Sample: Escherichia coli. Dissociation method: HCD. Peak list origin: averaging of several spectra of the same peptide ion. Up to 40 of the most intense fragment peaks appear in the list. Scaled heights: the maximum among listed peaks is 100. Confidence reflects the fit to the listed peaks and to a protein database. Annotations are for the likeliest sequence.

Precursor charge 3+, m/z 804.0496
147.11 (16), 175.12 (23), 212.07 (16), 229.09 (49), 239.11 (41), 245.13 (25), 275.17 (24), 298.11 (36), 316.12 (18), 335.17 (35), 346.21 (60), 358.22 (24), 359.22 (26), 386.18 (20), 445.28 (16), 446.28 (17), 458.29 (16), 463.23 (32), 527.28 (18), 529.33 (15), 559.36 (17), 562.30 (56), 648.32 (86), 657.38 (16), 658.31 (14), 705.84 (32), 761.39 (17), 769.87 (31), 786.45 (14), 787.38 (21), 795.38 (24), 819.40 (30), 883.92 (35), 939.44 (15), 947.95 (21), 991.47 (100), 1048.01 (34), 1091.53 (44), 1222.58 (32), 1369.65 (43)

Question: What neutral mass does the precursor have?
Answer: The m/z less the proton mass (1.00728), all multiplied by 3, is 2409.127 Da.

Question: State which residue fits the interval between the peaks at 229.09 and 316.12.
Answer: Gap 87.03: serine (S), residue mass 87.03.

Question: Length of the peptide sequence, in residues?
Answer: It contains 20 residues.

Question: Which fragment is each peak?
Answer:
175.12 → y1 +R
648.32 → y10^2
705.84 → y11^2 +N[+0.9840]
769.87 → y12^2 +Q
819.40 → y13^2 +V
883.92 → y14^2 +E
947.95 → y15^2 +Q
991.47 → y16^2 +S
1048.01 → y17^2 +L
1091.53 → y18^2 +S
229.09 → b2 +NN
316.12 → b3 +S
658.31 → y5-NH3
939.44 → y15-NH3^2
212.07 → b2-NH3
298.11 → b3-H2O

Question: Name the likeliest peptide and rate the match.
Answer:
1. NNSLSQEVQN[+0.9840]AQHQREELER (99%)

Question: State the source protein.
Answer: Cell division protein ZapB (zapB, P0AF36), residues 36 to 55.

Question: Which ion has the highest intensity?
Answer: The ion y16^2 accounts for m/z 991.47: the last 16 residues (SQEVQNAQHQREELER), charge 2+.